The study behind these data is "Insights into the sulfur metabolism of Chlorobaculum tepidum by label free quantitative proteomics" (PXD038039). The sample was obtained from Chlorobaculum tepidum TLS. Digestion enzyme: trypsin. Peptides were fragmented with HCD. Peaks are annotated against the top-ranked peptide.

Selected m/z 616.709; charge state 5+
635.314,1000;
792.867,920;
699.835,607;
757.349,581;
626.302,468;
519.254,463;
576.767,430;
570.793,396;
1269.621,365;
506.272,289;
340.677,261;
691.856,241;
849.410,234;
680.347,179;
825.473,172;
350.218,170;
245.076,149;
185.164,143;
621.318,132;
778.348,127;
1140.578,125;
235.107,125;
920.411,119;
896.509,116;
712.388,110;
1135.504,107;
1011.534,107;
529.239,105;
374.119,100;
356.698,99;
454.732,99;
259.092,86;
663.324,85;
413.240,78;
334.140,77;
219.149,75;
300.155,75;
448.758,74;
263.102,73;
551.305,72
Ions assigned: 551.305 y_4; 680.347 y_5; 340.677 y_5(2+); 454.732 y_7(2+); 519.254 y_8(2+); 576.767 y_9(2+); 626.302 y_10(2+); 699.835 y_11(2+); 757.349 y_12(2+); 792.867 y_13(2+); 849.410 y_14(2+); 350.218 b_3; 712.388 b_6; 356.698 b_6(2+); 825.473 b_7; 413.240 b_7(2+); 896.509 b_8; 448.758 b_8(2+); 1011.534 b_9; 506.272 b_9(2+); 1140.578 b_10; 570.793 b_10(2+); 1269.621 b_11; 635.314 b_11(2+); 691.856 b_12(2+); 663.324 y_5-NH3; 778.348 y_6-NH3; 1135.504 y_9-NH3; 185.164 a_2; 235.107 internal DF-CO; 245.076 internal DE; 259.092 internal EE; 263.102 internal DF; 300.155 internal IAD; 334.140 internal ADF; 374.119 internal DEE
Ranked matches: {"VIHPHQIADEEIIADFVDEIDEGYRR": "99%"}
PTMs: none
Backbone bonds with an ion: 17 of 25
From protein: Protochlorophyllide oxidoreductase (CT1483, Q8KCD9)
Protein positions: 130-155
Taxon: Chlorobaculum tepidum
Precursor neutral mass: 3078.509 Da